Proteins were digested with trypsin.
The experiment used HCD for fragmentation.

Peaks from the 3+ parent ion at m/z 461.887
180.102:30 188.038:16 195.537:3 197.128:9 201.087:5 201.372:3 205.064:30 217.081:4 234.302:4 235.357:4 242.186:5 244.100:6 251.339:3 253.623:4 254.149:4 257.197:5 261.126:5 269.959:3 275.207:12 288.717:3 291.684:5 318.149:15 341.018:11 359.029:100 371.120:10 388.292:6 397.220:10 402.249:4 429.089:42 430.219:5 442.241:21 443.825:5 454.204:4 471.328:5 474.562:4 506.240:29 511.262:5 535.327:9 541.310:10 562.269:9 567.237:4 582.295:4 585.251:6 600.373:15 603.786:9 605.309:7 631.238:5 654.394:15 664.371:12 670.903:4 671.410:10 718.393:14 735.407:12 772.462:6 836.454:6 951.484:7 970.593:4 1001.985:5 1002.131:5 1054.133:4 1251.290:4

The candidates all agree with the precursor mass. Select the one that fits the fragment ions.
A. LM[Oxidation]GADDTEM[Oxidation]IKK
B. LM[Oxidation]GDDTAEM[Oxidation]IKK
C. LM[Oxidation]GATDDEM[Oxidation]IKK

It's B: LM[Oxidation]GDDTAEM[Oxidation]IKK.

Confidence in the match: very strong, 99%
Annotated peaks:
ion	m/z
b2-CH4SO	197.128
b3-CH4SO	254.149
y2-H2O	257.197
b2	261.126
y2	275.207
b3	318.149
y3	388.292
y4-CH4SO	471.328
y4	535.327
y10++	562.269
b6-CH4SO	585.251
y5-CH4SO	600.373
b6-H2O	631.238
y5	664.371
y6-CH4SO	671.410
y6	735.407
y7-CH4SO	772.462
y7	836.454
y8	951.484